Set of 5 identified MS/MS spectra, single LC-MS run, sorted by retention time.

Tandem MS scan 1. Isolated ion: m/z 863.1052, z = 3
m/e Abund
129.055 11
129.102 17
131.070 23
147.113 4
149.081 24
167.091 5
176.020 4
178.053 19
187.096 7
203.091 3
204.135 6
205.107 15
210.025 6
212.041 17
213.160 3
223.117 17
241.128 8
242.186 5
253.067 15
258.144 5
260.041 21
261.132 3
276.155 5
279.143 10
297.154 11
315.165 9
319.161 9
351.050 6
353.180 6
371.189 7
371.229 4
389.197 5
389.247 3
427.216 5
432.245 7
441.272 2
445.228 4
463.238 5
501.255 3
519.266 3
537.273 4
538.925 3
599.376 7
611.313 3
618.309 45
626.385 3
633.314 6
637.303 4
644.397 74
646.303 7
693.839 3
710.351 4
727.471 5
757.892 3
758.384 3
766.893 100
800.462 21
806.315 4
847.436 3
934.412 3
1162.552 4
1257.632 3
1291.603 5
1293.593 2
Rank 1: LKEC(+57.02)C(+57.02)DKPLLEKSHC(+57.02)IAEVEK via the M+1 peak
Estimated probability: 0.90
Calculated mass: 2585.2652 Da | Bonds covered: 9 of 20
Labelled peaks: y1-H2O+ at 129.102; y1+ at 147.113; b2+ at 242.186; y2-H2O+ at 258.144; y2+ at 276.155; b3+ at 371.229; b11++ at 693.839; b12++ at 757.892; b6+ at 806.315; b7+ at 934.412; b10+ at 1257.632

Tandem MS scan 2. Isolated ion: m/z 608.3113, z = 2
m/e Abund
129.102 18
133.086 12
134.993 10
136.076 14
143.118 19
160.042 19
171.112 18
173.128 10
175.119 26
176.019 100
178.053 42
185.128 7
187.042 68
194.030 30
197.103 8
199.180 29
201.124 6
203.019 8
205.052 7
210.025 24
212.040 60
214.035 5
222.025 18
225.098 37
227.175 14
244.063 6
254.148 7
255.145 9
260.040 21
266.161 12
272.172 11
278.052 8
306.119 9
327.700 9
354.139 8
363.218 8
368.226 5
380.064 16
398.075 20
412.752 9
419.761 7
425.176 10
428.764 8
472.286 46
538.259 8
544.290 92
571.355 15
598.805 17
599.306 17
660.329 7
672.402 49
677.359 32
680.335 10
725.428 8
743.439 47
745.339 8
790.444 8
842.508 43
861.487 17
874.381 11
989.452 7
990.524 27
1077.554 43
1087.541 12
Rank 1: HSEALPLYER via the M+1 peak
Estimated probability: 0.99
Calculated mass: 1213.6091 Da | Bonds covered: 6 of 9
Labelled peaks: imm. Y at 136.076; y1+ at 175.119; a2+ at 197.103; b2+ at 225.098; b3+ at 354.139; b4+ at 425.176; b5+ at 538.259; precursor-H2O++ at 598.805; precursor-H2O++ iso1 at 599.306; y5-NH3+ at 660.329; y5+ at 677.359; y6+ at 790.444; y7+ at 861.487; y8+ at 990.524; y9+ at 1077.554

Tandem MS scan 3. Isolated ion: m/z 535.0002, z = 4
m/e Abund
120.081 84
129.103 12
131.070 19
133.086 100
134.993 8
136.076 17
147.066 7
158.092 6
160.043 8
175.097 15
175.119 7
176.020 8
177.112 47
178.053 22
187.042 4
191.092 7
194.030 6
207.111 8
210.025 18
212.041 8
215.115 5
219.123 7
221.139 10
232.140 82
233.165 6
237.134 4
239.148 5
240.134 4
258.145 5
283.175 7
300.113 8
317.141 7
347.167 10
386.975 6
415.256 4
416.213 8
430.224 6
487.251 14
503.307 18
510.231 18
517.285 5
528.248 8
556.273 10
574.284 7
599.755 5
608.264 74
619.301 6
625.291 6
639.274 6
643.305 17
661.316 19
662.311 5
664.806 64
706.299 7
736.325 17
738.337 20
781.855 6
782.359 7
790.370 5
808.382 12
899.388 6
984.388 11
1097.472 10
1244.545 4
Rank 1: KETGASSFLC(+57.02)RYPEYDGR via the M+1 peak
Estimated probability: 0.99
Calculated mass: 2134.9742 Da | Bonds covered: 15 of 17
Labelled peaks: imm. F at 120.081; imm. Y at 136.076; y1-NH3+ at 158.092; y1+ at 175.119; y2-NH3+ at 215.115; y2+ at 232.140; b2-H2O+ at 240.134; b2+ at 258.145; internal-C(+57.02)R at 317.141; y3+ at 347.167; b4+ at 416.213; internal-LC(+57.02)R at 430.224; b5+ at 487.251; y4+ at 510.231; y8++ at 528.248; b6-H2O+ at 556.273; b6+ at 574.284; y9-NH3++ at 599.755; y9++ at 608.264; b11++ at 619.301; y5+ at 639.274; b7-H2O+ at 643.305; b7+ at 661.316; y10++ at 664.806; y6+ at 736.325; y11++ at 738.337; y12++ at 781.855; y12++ iso1 at 782.359; b8-H2O+ at 790.370; b8+ at 808.382; y7+ at 899.388

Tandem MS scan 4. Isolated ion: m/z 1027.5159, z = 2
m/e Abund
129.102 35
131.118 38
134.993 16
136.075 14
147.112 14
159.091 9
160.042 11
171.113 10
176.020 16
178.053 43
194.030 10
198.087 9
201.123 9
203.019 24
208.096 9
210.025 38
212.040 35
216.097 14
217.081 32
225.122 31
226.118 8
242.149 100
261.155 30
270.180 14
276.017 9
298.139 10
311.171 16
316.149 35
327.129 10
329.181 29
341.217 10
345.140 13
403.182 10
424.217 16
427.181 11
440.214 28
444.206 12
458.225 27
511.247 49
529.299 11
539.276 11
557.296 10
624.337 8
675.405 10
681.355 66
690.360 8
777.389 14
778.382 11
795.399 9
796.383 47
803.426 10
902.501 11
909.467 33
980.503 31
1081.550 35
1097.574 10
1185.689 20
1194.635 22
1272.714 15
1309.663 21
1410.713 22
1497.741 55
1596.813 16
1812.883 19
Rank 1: LQSEVSTDLTAIN(+0.98)GLSYNK
Estimated probability: 0.98
Calculated mass: 2053.0215 Da | Bonds covered: 17 of 18
Labelled peaks: y1-H2O+ at 129.102; imm. Y at 136.075; y1+ at 147.112; internal-GL at 171.113; internal-QS-H2O at 198.087; internal-LS at 201.123; internal-QS at 216.097; internal-SE at 217.081; b2-NH3+ at 225.122; b2+ at 242.149; y2+ at 261.155; internal-SEV-H2O at 298.139; b3-H2O+ at 311.171; internal-SEV at 316.149; internal-QSE-H2O at 327.129; b3+ at 329.181; internal-QSE at 345.140; internal-SEVS at 403.182; y3+ at 424.217; b4-H2O+ at 440.214; internal-QSEV at 444.206; b4+ at 458.225; y4+ at 511.247; a5+ at 529.299; b5+ at 557.296; y5+ at 624.337; y6+ at 681.355; y7+ at 796.383; y8+ at 909.467; y9+ at 980.503; y10+ at 1081.550; y11+ at 1194.635; y12+ at 1309.663; y13+ at 1410.713; y14+ at 1497.741; y15+ at 1596.813; y17+ at 1812.883

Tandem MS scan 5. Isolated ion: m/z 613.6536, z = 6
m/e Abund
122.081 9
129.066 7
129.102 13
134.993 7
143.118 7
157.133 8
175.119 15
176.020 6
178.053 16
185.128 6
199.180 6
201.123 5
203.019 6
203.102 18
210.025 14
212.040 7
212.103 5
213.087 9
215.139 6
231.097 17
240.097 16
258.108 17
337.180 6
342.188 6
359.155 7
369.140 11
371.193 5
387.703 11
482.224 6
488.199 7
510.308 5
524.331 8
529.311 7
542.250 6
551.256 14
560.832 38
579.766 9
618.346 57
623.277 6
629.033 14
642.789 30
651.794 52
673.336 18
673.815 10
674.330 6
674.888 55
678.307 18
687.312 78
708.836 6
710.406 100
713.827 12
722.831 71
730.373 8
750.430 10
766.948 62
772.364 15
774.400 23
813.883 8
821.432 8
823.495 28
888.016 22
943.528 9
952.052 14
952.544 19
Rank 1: RQGPPHTPDDGSGAAVTEQELLALDTIRPEHVLR via the M+1 peak
Estimated probability: 0.98
Calculated mass: 3674.8765 Da | Bonds covered: 20 of 33
Labelled peaks: internal-GA at 129.066; internal-LA-CO at 157.133; y1+ at 175.119; internal-LA at 185.128; internal-VT at 201.123; internal-TE-CO at 203.102; internal-PD at 213.087; internal-TI at 215.139; internal-TE at 231.097; internal-EQ-H2O at 240.097; internal-EQ at 258.108; b6++ at 337.180; b3+ at 342.188; internal-TEQ at 359.155; internal-QEL at 371.193; b7++ at 387.703; b15+++ at 482.224; internal-TEQE at 488.199; y8++ at 510.308; y4+ at 524.331; b10-H2O++ at 542.250; b10++ at 551.256; y9++ at 560.832; b11++ at 579.766; y10++ at 618.346; b13-H2O++ at 642.789; b13++ at 651.794; y11++ at 674.888; b14-H2O++ at 678.307; b14++ at 687.312; y12++ at 710.406; b15-H2O++ at 713.827; b15++ at 722.831; y6+ at 750.430; y13++ at 766.948; b16++ at 772.364; b7+ at 774.400; b17-H2O++ at 813.883; y14++ at 823.495; y15++ at 888.016; y16-NH3++ at 943.528

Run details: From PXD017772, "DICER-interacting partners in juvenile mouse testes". Sample from Mus musculus. The study asks which proteins interact with the endonuclease DICER in male germ cells, as part of work on DICER's role in processing pericentric major satellite repeat transcripts during spermatogenesis. DICER was immunoprecipitated from juvenile mouse testis lysate in two replicates and compared with a rabbit IgG control immunoprecipitation. Conditions of this sample: material: testis lysate; time: 17-18 days postpartum; treatment: anti-DICER immunoprecipitation; extract: immunoprecipitate, on-bead trypsin digest. The enzyme used for digestion was trypsin. Which instrument and fragmentation? Q Exactive HF-X and HCD.